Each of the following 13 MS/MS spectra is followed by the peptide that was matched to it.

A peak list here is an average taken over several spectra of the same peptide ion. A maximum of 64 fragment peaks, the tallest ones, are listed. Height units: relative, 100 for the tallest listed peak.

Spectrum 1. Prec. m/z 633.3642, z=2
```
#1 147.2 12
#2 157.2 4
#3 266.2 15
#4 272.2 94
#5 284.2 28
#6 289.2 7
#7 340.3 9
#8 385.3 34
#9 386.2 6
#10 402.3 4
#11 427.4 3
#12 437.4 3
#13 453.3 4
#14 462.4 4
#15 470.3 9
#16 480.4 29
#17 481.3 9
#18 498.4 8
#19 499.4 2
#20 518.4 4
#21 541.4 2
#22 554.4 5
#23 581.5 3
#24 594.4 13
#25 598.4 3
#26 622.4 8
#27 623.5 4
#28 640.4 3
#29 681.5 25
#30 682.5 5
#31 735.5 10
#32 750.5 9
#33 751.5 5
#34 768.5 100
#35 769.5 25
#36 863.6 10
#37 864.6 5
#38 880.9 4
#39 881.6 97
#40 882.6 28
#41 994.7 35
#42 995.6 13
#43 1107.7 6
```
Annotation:
- y1 +K, 147.2
- y2 +H, 284.2
- y5 +NPV, 594.4
- y6 +S, 681.5
- y7 +S, 768.5
- y8 +L, 881.6
- y9 +L, 994.7
- y10 +L, 1107.7
- y10^2, 554.4
- b3 +SAL, 272.2
- b4 +L, 385.3
- b5 +L, 498.4
- y2-H2O, 266.2
- y4-H2O, 462.4
- y7-H2O, 750.5
- y8-H2O, 863.6
- a5, 470.3
- y4 or b5-H2O, 480.4
- b4 M+1, 386.2
- b5 M+1, 499.4
- y6 M+1, 682.5
- y8 M+1, 882.6
- y9 M+1, 995.6
Top hit: SALLLSSNPVHK 99%

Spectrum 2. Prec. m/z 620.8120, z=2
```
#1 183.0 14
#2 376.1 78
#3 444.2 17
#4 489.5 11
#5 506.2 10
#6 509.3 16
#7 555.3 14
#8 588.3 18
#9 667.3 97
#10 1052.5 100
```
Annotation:
- y4, 376.1
- y6 +QY, 667.3
- y10, 1052.5
- y9-H2O^2, 489.5
- b5-NH3, 444.2
Top hit: STGSQLQYSAAK 90%

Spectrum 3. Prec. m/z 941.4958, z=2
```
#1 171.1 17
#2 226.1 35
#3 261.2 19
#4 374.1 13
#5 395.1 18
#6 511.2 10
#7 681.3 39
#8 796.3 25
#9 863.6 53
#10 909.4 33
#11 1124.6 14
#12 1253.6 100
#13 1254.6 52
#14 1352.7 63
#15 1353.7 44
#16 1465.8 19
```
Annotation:
- y5, 681.3
- y6 +D, 796.3
- y7 +L, 909.4
- y10 +TDK, 1253.6
- y11 +V, 1352.7
- y12 +I, 1465.8
- y14^2 +YP, 863.6
- y10 M+1, 1254.6
- y11 M+1, 1353.7
Top hit: VGYPIVTDKLDELYEK 90%

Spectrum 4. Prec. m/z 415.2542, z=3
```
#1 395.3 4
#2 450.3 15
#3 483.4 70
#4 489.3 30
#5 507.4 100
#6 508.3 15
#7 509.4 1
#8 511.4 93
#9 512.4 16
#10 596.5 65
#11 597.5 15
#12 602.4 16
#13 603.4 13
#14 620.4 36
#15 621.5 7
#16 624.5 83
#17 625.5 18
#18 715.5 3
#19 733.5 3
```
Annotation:
- y4, 450.3
- y5 +G, 507.4
- y6 +L, 620.4
- y7 +L, 733.5
- b5, 511.4
- b6 +L, 624.5
- y5-H2O, 489.3
- y6-H2O, 602.4
- y7-H2O, 715.5
- b4-NH3, 395.3
- y5 M+1, 508.3
- b5 M+1, 512.4
- y6 M+1, 621.5
- b6 M+1, 625.5
Top hit: RVVGVLLGTSSR 90%

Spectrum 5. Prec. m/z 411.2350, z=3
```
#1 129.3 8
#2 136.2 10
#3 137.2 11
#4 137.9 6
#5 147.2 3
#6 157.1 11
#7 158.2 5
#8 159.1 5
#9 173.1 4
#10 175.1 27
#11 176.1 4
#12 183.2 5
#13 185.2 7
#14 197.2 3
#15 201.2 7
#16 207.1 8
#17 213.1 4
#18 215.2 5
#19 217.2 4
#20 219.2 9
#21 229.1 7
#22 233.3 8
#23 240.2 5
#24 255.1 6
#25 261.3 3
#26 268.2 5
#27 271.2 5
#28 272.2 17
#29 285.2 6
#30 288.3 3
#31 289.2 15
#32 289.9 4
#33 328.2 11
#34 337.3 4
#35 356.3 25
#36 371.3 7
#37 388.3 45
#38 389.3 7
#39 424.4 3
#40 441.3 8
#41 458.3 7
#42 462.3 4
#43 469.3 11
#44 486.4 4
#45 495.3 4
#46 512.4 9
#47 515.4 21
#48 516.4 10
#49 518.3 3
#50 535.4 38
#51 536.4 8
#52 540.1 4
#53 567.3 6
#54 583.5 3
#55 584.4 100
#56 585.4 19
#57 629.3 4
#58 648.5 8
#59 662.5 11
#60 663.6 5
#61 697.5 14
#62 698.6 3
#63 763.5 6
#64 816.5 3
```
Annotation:
- y1 +R, 175.1
- y2 +N, 289.2
- y3 +V, 388.3
- y4 +F, 535.4
- y5 +L, 648.5
- y6 +D, 763.5
- b2 +RQ, 285.2
- b3 +A, 356.3
- b4 +L, 469.3
- b5 +D, 584.4
- b6 +L, 697.5
- y1-H2O, 157.1
- y2-H2O, 271.2
- y2-NH3, 272.2
- y3-NH3, 371.3
- y4-NH3, 518.3
- a3, 328.2
- a4, 441.3
- y3 M+1, 389.3
- y4 M+1, 536.4
- b5 M+1, 585.4
- b6 M+1, 698.6
Top hit: RQALDLFVNR 99%

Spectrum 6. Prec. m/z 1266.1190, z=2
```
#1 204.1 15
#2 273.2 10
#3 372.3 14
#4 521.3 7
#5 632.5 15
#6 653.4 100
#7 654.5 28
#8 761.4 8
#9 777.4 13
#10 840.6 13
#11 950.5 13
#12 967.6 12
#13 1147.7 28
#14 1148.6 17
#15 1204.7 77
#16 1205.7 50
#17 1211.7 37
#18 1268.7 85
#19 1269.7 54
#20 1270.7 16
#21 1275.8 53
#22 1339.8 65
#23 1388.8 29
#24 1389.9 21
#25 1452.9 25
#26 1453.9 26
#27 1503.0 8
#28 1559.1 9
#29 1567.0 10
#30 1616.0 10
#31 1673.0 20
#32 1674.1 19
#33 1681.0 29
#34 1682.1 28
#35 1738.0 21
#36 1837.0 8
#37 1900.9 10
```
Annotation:
- y6, 653.4
- y9 +QSV, 967.6
- y11 +PM(ox), 1211.7
- y12 +G, 1268.7
- y13 +A, 1339.8
- y14 +L, 1452.9
- y17^2 +GGL, 840.6
- b6, 632.5
- b4-H2O, 372.3
- b7-H2O, 777.4
- y19^2 or y9-NH3, 950.5
- y6 M+1, 654.5
- y12 M+1, 1269.7
- y14 M+1, 1453.9
Top hit: SQSSNQYGGGLLAGPM(ox)QSVGPQVPR 90%

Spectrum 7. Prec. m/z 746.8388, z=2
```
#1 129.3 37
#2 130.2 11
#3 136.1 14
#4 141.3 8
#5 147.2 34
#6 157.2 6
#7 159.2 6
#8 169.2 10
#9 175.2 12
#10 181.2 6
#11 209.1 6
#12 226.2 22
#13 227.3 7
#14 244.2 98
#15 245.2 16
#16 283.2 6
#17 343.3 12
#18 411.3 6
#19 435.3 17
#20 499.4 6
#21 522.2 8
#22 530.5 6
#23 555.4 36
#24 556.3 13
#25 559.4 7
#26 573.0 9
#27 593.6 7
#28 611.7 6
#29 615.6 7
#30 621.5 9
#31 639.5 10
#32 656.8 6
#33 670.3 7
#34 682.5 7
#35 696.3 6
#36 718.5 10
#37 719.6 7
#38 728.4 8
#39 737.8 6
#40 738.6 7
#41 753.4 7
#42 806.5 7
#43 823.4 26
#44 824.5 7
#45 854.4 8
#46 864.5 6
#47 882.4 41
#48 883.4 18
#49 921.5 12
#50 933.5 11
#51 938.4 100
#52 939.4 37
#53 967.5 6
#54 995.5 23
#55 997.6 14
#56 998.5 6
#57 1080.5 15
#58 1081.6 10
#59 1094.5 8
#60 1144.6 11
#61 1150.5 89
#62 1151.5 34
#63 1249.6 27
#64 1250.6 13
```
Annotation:
- y1 +K, 147.2
- y2 +P, 244.2
- y3 +V, 343.3
- y5 +PD, 555.4
- y6 +D, 670.3
- b3 +RYD, 435.3
- b4 +S, 522.2
- b6 +WD, 823.4
- b7 +D, 938.4
- b9 +PD, 1150.5
- b10 +V, 1249.6
- y2-H2O, 226.2
- b6-NH3, 806.5
- a1, 129.3
- imm Y, 136.1
- imm W, 159.2
- y5 M+1, 556.3
- b6 M+1, 824.5
- b7 M+1, 939.4
- b9 M+1, 1151.5
- b10 M+1, 1250.6
Top hit: RYDSWDDPDVPK 99%

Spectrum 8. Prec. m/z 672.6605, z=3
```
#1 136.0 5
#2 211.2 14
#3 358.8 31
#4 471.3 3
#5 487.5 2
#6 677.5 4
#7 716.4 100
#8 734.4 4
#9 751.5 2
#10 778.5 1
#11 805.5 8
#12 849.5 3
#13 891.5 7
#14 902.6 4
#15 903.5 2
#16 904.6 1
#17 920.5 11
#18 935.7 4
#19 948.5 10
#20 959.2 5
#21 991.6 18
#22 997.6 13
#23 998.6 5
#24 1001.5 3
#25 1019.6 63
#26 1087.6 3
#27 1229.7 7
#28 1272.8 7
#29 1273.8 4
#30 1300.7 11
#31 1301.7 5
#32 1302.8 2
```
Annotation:
- y6, 716.4
- y6^2, 358.8
- y9 +PLA, 997.6
- y13^2, 677.5
- y17^2, 959.2
- b7, 891.5
- b8 +G, 948.5
- b9 +A, 1019.6
- b11 +PL, 1229.7
- b12 +A, 1300.7
- b9-H2O, 1001.5
- a8, 920.5
- a9, 991.6
- a12, 1272.8
- imm Y, 136.0
- y9 M+1, 998.6
- b12 M+1, 1301.7
Top hit: VDYERLDGAPLAPEDEAR 90%

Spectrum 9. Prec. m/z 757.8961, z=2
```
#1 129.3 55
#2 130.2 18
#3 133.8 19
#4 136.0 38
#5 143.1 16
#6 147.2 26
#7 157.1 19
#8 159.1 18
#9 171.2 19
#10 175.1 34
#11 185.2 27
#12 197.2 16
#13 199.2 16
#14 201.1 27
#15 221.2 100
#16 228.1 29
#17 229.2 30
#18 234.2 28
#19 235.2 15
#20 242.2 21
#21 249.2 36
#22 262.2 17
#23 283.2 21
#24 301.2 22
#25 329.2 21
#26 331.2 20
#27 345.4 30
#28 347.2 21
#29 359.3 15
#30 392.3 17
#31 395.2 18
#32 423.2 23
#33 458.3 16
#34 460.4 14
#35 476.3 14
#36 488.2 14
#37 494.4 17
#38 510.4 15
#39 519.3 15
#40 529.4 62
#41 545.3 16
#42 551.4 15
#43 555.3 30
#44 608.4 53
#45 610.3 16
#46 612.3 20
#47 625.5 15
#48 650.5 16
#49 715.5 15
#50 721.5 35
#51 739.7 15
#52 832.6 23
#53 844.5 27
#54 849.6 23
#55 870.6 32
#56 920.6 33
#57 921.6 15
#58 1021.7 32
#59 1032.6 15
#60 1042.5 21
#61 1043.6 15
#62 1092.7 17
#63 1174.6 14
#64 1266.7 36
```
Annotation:
- y1 +K, 147.2
- y2 +S, 234.2
- y3 +L, 347.2
- y5 +GF, 551.4
- y6 +G, 608.4
- y7 +I, 721.5
- y8 +Q, 849.6
- y9 +A, 920.6
- y10 +T, 1021.7
- y11 +A, 1092.7
- y13 +SS, 1266.7
- b2 +TF, 249.2
- b4 +SS, 423.2
- b5-H2O, 476.3
- a2, 221.2
- y4 or b5, 494.4
- y9 M+1, 921.6
Top hit: TFSSATAQIGGFLSK 99%

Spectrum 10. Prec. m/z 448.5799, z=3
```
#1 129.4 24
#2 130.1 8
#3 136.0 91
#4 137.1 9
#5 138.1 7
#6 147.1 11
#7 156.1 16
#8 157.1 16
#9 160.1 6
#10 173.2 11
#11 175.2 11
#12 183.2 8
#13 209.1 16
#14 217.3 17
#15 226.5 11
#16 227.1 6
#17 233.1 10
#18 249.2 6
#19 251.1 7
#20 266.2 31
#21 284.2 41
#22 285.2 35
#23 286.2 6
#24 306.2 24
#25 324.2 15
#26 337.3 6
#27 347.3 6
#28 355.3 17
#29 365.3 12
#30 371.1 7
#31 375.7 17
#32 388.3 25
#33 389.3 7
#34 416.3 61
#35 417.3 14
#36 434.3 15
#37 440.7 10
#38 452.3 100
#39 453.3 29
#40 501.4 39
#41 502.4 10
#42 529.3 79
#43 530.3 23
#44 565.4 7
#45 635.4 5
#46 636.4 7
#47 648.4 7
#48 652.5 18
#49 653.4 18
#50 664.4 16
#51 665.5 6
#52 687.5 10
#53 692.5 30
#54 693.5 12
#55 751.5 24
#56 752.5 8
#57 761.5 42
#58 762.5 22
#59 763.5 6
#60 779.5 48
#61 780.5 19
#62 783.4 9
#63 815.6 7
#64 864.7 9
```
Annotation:
- y1 +K, 147.1
- y2 +H, 284.2
- y3 +A, 355.3
- y4 +P, 452.3
- y5 +I, 565.4
- y6 +S, 652.5
- y7 +Y, 815.6
- b3 +RQM, 416.3
- b4 +L, 529.3
- b5 +Y, 692.5
- b6 +S, 779.5
- y1-NH3, 130.1
- y2-H2O, 266.2
- y3-H2O, 337.3
- y4-H2O, 434.3
- y6-NH3, 635.4
- b6-H2O, 761.5
- a3, 388.3
- a4, 501.4
- imm Y, 136.0
- b3 M+1, 417.3
- y4 M+1, 453.3
- b5 M+1, 693.5
- b6-H2O M+1, 762.5
- b6 M+1, 780.5
Top hit: RQMLYSIPAHK 99%

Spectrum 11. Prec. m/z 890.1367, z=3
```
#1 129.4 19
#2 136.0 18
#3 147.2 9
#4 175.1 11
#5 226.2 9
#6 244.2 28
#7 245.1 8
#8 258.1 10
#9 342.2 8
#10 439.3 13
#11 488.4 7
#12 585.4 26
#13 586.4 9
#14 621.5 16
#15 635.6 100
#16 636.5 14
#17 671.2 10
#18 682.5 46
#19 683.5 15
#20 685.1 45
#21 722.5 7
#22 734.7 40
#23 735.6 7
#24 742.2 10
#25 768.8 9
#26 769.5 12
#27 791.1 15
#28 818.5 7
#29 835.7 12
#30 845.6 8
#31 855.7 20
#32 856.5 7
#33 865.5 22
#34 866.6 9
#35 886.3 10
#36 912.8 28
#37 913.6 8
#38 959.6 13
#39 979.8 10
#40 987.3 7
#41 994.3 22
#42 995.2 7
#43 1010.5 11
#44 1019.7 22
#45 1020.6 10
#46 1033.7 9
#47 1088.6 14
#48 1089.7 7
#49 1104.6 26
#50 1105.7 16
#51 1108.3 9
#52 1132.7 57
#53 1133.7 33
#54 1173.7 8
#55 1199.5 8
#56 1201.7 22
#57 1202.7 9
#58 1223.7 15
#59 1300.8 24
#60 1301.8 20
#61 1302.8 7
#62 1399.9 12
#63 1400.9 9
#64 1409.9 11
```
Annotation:
- y1 +K, 147.2
- y2 +P, 244.2
- y4 +PF, 488.4
- y5 +P, 585.4
- y6 +P, 682.5
- y7 +Y, 845.6
- y8 +N, 959.6
- y9 +E, 1088.6
- y10 +L, 1201.7
- y11 +V, 1300.8
- y12 +V, 1399.9
- b7, 865.5
- b10 +PGI, 1132.7
- b11^2 +H, 635.6
- b12^2 +V, 685.1
- b13^2 +V, 734.7
- b14^2 +L, 791.1
- b15^2 +E, 855.7
- b16^2 +N, 912.8
- b17^2 +Y, 994.3
- y2-H2O, 226.2
- b18-H2O^2, 1033.7
- b9 or y18^2, 1019.7
- y5 M+1, 586.4
- y6 M+1, 683.5
- b7 M+1, 866.6
- y9 M+1, 1089.7
- b10 M+1, 1133.7
- y10 M+1, 1202.7
- y11 M+1, 1301.8
- y12 M+1, 1400.9
Top hit: RMLETSFPGIHVVLENYPPPFPK 99%

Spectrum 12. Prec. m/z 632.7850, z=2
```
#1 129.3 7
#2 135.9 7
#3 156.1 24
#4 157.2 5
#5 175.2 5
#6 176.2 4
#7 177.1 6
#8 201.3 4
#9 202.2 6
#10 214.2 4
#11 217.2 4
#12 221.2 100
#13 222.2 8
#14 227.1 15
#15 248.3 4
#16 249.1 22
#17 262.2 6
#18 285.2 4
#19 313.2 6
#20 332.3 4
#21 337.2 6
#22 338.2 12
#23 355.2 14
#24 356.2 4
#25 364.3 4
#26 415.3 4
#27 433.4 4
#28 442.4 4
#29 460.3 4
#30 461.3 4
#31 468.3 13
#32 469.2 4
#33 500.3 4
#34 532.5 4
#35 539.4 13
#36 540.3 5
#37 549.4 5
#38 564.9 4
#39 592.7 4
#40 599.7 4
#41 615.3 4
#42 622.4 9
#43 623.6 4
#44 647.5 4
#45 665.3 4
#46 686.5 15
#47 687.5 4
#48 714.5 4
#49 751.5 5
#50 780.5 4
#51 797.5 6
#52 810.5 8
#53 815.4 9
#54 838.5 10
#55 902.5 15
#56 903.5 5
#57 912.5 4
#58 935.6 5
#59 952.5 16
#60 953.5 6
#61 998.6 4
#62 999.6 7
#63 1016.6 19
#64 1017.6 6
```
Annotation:
- y1 +H, 156.1
- y2 +A, 227.1
- y3 +Q, 355.2
- y4 +L, 468.3
- y5 +A, 539.4
- y6 +M(ox), 686.5
- y7 +E, 815.4
- y8 +S, 902.5
- y9 +N, 1016.6
- b2 +TF, 249.1
- y3-H2O, 337.2
- y3-NH3, 338.2
- b4-NH3, 433.4
- a2, 221.2
- y3 M+1, 356.2
- y4 M+1, 469.2
- y5 M+1, 540.3
- y6 M+1, 687.5
- y8 M+1, 903.5
- y9 M+1, 1017.6
Top hit: TFNSEM(ox)ALQAH 99%

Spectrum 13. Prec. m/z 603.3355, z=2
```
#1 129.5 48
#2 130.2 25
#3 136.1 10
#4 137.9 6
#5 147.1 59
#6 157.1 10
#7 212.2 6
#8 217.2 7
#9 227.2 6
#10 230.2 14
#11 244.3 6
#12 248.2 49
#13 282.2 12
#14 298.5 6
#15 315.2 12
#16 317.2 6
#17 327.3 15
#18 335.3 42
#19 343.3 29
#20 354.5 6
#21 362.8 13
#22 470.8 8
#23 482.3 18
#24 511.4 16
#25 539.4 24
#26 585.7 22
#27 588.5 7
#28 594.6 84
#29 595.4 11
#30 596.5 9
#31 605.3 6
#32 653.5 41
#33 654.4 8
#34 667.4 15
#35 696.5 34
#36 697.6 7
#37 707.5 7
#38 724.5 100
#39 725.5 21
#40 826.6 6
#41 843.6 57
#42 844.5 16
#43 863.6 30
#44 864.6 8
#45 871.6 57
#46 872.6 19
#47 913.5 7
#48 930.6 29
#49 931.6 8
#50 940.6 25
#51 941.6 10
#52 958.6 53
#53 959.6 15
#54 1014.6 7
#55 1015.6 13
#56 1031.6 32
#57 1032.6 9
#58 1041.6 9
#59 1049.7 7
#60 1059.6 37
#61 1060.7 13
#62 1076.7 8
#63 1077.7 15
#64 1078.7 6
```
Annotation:
- y1 +K, 147.1
- y2 +T, 248.2
- y3 +S, 335.3
- y4 +F, 482.3
- y7 +GGA, 667.4
- y9 +PV, 863.6
- y11 +SV, 1049.7
- b2 +RS, 244.3
- b3 +V, 343.3
- b5 +PV, 539.4
- b6 +G, 596.5
- b7 +G, 653.5
- b7^2, 327.3
- b8 +A, 724.5
- b8^2, 362.8
- b9 +F, 871.6
- b10 +S, 958.6
- b11 +T, 1059.6
- y1-NH3, 130.2
- y2-H2O, 230.2
- y3-H2O, 317.2
- b2-NH3, 227.2
- b8-NH3, 707.5
- b10-H2O, 940.6
- b11-H2O, 1041.6
- a3, 315.2
- a5, 511.4
- a10, 930.6
- precursor-H2O^2, 594.6
- b7 M+1, 654.4
- b8 M+1, 725.5
- y9 M+1, 864.6
- b9 M+1, 872.6
- b10 M+1, 959.6
- b11 M+1, 1060.7
Top hit: RSVPVGGAFSTK 99%

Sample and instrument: Sample source (organism): Zea mays. Tandem mass spectra were obtained by HCD. Fragment masses are of low resolution, good to about 0.5 m/z.